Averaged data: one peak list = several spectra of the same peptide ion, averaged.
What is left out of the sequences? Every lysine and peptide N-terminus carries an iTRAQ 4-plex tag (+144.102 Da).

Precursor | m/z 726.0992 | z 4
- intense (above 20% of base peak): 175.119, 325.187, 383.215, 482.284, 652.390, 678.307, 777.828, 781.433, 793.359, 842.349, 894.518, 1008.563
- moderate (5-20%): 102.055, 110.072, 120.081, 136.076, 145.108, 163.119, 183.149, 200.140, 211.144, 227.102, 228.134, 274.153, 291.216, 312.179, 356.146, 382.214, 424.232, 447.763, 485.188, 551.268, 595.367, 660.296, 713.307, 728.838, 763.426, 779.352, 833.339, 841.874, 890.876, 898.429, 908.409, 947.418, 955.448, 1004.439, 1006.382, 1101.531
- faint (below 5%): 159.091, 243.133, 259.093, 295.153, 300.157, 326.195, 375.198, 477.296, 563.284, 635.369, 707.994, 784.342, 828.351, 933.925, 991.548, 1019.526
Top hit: ETTSDPSRT[+79.9663]PEEEPLNLEGLVAHR, likely / ETTSDPS[+79.9663]RTPEEEPLNLEGLVAHR, unlikely
The fragments leave the site open.
Protein: Tensin-1 (Tns1, E9Q0S6)
Position in protein: 1007-1030
Matched peaks, taking the likeliest candidate: immonium E at 102.055, immonium H at 110.072, whole tag at 145.108, y1 at 175.119, internal PL-CO at 183.149, internal LN-CO at 200.140, internal PL at 211.144, internal PE at 227.102, internal LN at 228.134, internal LE at 243.133, internal EE at 259.093, b1 at 274.153, y2-NH3 at 295.153, internal LEG at 300.157, y2 at 312.179, internal PLN at 325.187, internal PLN iso1 at 326.195, internal PEE at 356.146, b2 at 375.198, y7-H2O++ at 382.214, y3 at 383.215, y8++ at 447.763, y4 at 482.284, internal PEEE at 485.188, b9-H3PO4++ at 551.268, b4 at 563.284, y5 at 595.367, y6-NH3 at 635.369, y6 at 652.390, b5-H2O at 660.296, b5 at 678.307, b11++ at 713.307, b12-H3PO4++ at 728.838, y7-H2O at 763.426, b12++ at 777.828, y7 at 781.433, b13-H3PO4++ at 793.359, b13-H2O++ at 833.339, b13++ at 842.349, b14++ at 890.876, y8 at 894.518, b15-H3PO4++ at 898.429, b15++ at 947.418, b16-H3PO4++ at 955.448, b16++ at 1004.439, y9 at 1008.563, b9-H3PO4 at 1101.531

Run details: The specimen is from Mus musculus. Fragmented using HCD.